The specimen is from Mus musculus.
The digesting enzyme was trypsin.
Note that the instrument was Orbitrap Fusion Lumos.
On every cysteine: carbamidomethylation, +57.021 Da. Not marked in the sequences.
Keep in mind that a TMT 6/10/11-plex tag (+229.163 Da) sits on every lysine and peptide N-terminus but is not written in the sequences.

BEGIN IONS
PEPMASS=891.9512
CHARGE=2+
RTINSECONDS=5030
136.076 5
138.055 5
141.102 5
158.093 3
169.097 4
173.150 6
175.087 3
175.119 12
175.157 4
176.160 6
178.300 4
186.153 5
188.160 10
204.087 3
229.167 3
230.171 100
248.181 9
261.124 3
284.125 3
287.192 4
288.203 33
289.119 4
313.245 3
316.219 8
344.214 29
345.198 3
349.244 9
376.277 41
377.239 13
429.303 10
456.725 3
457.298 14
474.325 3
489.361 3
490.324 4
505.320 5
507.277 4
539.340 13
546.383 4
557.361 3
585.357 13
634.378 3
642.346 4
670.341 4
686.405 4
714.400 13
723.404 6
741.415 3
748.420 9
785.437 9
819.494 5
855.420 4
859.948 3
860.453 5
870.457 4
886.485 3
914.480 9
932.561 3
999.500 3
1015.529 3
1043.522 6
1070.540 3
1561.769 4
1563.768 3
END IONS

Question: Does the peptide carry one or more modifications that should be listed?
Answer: Yes: oxidation on M7.

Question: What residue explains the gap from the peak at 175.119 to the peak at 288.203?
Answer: The step is 113.084; leucine or isoleucine (L/I) has residue mass 113.084 and matches it.

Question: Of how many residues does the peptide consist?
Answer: Residue count: 13.

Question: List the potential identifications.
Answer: FLGSNVM(+15.99)EEQDLR (prob. 99%)

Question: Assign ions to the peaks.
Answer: y1 at 175.119, y2 at 288.203, b1 at 377.239, b2 at 490.324, b4 at 634.378, b5 at 748.420, y1-NH3 at 158.093, a1 at 349.244, p-CH4SO^2+ at 859.948, tag ion at 230.171, p-CH4SO^2+ M+1 at 860.453

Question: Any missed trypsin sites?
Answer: No missed sites.

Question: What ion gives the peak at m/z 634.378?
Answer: The peak at m/z 634.378 belongs to b4, i.e. the first 4 residues (FLGS), charge 1+.

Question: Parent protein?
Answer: Ankyrin repeat and SAM domain-containing protein 1A (Anks1a, P59672), residues 743 to 755 (not unique: other genes encoding it, 2).